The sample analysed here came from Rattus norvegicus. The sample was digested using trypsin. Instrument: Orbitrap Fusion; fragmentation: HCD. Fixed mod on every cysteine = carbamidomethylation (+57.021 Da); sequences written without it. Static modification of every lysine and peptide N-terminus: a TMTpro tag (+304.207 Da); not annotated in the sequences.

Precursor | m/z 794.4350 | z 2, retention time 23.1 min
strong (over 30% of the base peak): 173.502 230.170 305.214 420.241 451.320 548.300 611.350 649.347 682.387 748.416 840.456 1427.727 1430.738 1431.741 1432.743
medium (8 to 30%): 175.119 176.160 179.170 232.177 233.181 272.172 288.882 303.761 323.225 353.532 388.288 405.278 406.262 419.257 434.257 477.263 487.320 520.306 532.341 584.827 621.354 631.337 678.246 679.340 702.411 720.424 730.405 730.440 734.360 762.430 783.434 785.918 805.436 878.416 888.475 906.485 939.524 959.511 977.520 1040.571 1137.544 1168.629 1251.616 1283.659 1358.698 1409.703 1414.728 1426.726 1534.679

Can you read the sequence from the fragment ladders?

With m/z 794.4350 and charge 2+, the precursor has a neutral mass of 1586.855 Da.

The y ions, taken from the C-terminus, build up from water plus a proton (19.018):
y1 451.320: +432.302 = K(+304.21)
y2 611.350: +160.030 = C(+57.02)
y3 682.387: +71.037 = A
y4 783.434: +101.047 = T
y5 840.456: +57.022 = G
y6 939.524: +99.068 = V
y7 1040.571: +101.047 = T
y? 1168.629: +128.058 = tentatively Q, or A + G, order unknown
Delta (MH+ - last y): 419.23 = D with the terminal +304.21

b series, N-terminal end first, starting from the mass of a proton (1.007):
b1 420.241: +419.234 = D with the terminal +304.21
b2 477.263: +57.022 = G
b3 548.300: +71.037 = A
b4 649.347: +101.047 = T
b5 748.416: +99.069 = V
b6 805.436: +57.020 = G
b7 906.485: +101.049 = T
b8 977.520: +71.035 = A
b9 1137.544: +160.024 = C(+57.02)
Gap from the last b ion to MH+ - H2O: 432.31 = K(+304.21)

Spectrum assigned to DGATVGTACK (calc. 1586.858 Da).

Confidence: very strong, 99%
Interpreted peaks: {"y1": 451.320, "y2": 611.350, "y3": 682.387, "y4": 783.434, "y5": 840.456, "y6": 939.524, "y7": 1040.571, "y9": 1168.629, "b1": 420.241, "b2": 477.263, "b3": 548.300, "b4": 649.347, "b5": 748.416, "b6": 805.436, "b7": 906.485, "b8": 977.520, "b9": 1137.544, "b4-H2O": 631.337, "b5-H2O": 730.405, "b7-H2O": 888.475, "b8-H2O": 959.511, "a3": 520.306, "a4": 621.354, "a5": 720.424, "p-NH3²⁺": 785.918, "cleaved tag": 305.214}